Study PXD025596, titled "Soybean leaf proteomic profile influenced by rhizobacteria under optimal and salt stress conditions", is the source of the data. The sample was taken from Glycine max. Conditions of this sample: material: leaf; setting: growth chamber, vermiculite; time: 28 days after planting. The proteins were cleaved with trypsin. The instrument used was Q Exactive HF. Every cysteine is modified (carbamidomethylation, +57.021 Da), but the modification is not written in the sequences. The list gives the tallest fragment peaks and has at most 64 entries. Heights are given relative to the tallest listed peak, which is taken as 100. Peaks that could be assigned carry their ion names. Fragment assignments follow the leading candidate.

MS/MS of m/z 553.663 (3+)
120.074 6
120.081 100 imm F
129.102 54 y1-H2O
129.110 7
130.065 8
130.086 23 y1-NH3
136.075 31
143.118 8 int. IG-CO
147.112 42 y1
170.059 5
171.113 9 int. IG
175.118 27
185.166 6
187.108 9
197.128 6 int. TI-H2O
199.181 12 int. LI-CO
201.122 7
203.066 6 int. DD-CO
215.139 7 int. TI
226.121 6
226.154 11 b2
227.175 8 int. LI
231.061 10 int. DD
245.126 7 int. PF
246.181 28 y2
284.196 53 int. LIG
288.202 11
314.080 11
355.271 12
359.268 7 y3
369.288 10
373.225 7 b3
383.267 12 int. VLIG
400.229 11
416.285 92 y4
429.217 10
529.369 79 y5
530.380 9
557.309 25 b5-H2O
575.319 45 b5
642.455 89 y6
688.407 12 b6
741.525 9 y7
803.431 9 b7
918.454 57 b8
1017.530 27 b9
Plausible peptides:
- KPFTTIDDVLIGLVK 99%
Modifications: none
Intensity explained: 82%
Order not shown by the fragments: K1-P2